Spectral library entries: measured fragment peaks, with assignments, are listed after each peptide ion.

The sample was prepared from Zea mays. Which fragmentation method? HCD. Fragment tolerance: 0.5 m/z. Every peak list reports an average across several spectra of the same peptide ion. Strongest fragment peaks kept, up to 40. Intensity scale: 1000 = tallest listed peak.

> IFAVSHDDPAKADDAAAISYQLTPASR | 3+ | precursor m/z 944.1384
(430.17; 469) [y4];(531.26; 297) [y5];
(644.32; 298) [y6];(645.33; 92) [y6 isotope];
(684.39; 166) [b13^2+];(755.38; 128) [y7-NH3];
(770.40; 104) [b7];(772.39; 352) [y7];
(777.37; 126) [b15^2+];(848.49; 220) [b17^2+];
(885.36; 417) [b8];(935.47; 447) [y8];
(1022.50; 1000) [y9];(1023.44; 336) [y9 isotope];
(1024.44; 91);(1053.44; 242) [b10];
(1054.46; 137) [b10 isotope];(1071.48; 134);
(1136.56; 214);(1206.58; 312) [y11];
(1207.58; 165) [y11 isotope]
How sure: very high

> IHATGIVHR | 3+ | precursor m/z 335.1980
(129.19; 251);(130.13; 114);
(135.09; 127);(136.04; 130);
(143.05; 112);(155.11; 126);
(156.35; 271);(157.13; 111);
(158.14; 123) [y1-NH3];(166.09; 321);
(175.15; 1000) [y1];(178.11; 260);
(178.95; 776);(181.18; 252);
(197.02; 129);(209.13; 633);
(223.23; 166) [a2];(234.15; 289);
(235.22; 100);(237.13; 227);
(248.16; 101);(251.17; 414) [b2];
(252.20; 195);(257.09; 133);
(277.27; 96);(278.19; 96);
(294.26; 100) [a3];(295.21; 169) [y2-NH3];
(312.22; 686) [y2];(313.15; 141);
(322.29; 125) [b3];(367.23; 236);
(401.39; 94);(411.28; 648) [y3];
(412.38; 96) [y3 isotope];(452.37; 129);
(462.39; 94);(480.29; 207) [b5];
(581.42; 293) [y5];(682.55; 127) [y6]
How sure: very high

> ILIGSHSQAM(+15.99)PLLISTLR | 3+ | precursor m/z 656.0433
(147.15; 105);(173.15; 132);
(175.12; 103) [y1];(183.18; 213);
(199.21; 463) [a2];(201.15; 176);
(223.22; 141);(227.23; 276) [b2];
(229.15; 120);(251.21; 151);
(286.18; 215);(456.97; 128) [y8^2+];
(476.39; 234) [y4];(589.48; 441) [y5];
(590.46; 107) [y5 isotope];(632.74; 110);
(681.48; 113);(702.61; 595) [y6];
(703.62; 158) [y6 isotope];(715.42; 108);
(746.73; 171);(783.49; 162);
(788.56; 148);(794.51; 133);
(797.58; 157) [y7-H2O];(814.20; 104) [y15^2+];
(815.62; 129) [y7];(828.49; 189);
(829.59; 106);(838.75; 266);
(858.44; 214);(870.76; 293) [y16^2+];
(896.58; 109) [b17^2+];(907.60; 215) [b9];
(912.67; 1000) [y8];(913.66; 429) [y8 isotope];
(914.83; 193);(997.54; 99);
(1054.62; 275) [b10];(1055.64; 115) [b10 isotope]
How sure: very high

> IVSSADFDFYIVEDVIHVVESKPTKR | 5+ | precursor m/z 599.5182
(129.49; 127);(135.96; 668);
(175.18; 156) [y1];(185.19; 365) [a2];
(213.32; 165) [b2];(228.17; 206);
(235.14; 124);(249.22; 318);
(263.21; 144);(283.19; 124);
(344.16; 184);(501.44; 411) [y4];
(502.41; 139) [y4 isotope];(579.36; 214);
(591.09; 358) [y10^2+];(623.24; 190);
(627.16; 148);(647.15; 170);
(647.90; 131);(685.69; 168);
(697.11; 233) [y12^2+];(699.15; 129);
(713.53; 148);(716.60; 150) [y6];
(754.66; 375) [y13^2+];(819.26; 1000) [y14^2+];
(820.17; 154);(835.49; 130) [b8];
(842.64; 109);(845.62; 188) [y7];
(868.75; 585) [y15^2+];(899.64; 344);
(925.03; 201) [y16^2+];(925.78; 144);
(944.74; 339) [y8];(945.69; 224) [y8 isotope];
(970.63; 126);(1043.80; 223) [y9];
(1044.80; 120) [y9 isotope];(1180.76; 222) [y10]
How sure: very high